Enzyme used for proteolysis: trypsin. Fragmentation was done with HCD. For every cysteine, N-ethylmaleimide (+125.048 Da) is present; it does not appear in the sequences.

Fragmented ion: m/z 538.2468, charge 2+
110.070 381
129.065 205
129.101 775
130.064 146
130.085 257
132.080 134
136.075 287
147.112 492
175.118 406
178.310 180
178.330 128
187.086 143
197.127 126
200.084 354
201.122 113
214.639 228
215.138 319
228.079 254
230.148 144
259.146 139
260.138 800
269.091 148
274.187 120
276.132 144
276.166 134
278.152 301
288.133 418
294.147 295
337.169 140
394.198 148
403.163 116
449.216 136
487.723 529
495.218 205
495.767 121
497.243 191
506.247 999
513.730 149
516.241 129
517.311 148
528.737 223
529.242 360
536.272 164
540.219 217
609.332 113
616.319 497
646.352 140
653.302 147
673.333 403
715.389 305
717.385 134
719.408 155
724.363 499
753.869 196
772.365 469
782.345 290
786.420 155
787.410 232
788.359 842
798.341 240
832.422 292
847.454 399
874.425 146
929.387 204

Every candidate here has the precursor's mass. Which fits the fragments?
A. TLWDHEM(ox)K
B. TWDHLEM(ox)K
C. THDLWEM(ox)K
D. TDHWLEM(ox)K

Chosen: B (TWDHLEM(ox)K). Ion matches (b and y): 8 for A, 13 for B, 6 for C and 8 for D.

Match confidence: very strong
Peak assignments:
  110.07 Imm-H
  129.10 y1-H2O+
  130.09 y1-NH3+
  147.11 y1+
  230.15 y2-CH4SO+
  260.14 a2+
  288.13 b2+
  294.15 y2+
  337.17 y5++
  403.16 b3+
  487.72 y7++
  495.22 internal DHLE
  506.25 precursor-CH4SO++
  529.24 precursor-H2O++
  536.27 y4+
  540.22 b4+
  609.33 y5-CH4SO+
  653.30 b5+
  673.33 y5+
  724.36 y6-CH4SO+
  782.35 b6+
  788.36 y6+
  929.39 b7+